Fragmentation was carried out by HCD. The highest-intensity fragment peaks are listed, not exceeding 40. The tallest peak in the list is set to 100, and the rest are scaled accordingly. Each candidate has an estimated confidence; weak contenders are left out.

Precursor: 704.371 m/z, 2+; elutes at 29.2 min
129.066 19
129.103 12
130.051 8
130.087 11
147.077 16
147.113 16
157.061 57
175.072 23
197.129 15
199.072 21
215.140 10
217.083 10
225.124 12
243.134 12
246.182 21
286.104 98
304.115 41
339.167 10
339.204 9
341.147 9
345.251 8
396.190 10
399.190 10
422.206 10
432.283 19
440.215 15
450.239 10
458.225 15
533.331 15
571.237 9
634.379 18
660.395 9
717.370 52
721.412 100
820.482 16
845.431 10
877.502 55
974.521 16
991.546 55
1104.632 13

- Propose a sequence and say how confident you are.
  - SSELNGVSTTSVVK: 99%

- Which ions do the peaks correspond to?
  y1-H2O: 129.103
y1-NH3: 130.087
a2: 147.077
y1: 147.113
b2-H2O: 157.061
b2: 175.072
int(SE-H2O): 199.072
int(EL-CO): 215.140
int(SE): 217.083
int(EL-H2O): 225.124
int(EL): 243.134
y2: 246.182
b3-H2O: 286.104
b3: 304.115
y3: 345.251
b4-H2O: 399.190
y4: 432.283
y5: 533.331
b6-NH3: 571.237
y6: 634.379
y7: 721.412
y8: 820.482
y9: 877.502
y10-NH3: 974.521
y10: 991.546
y11: 1104.632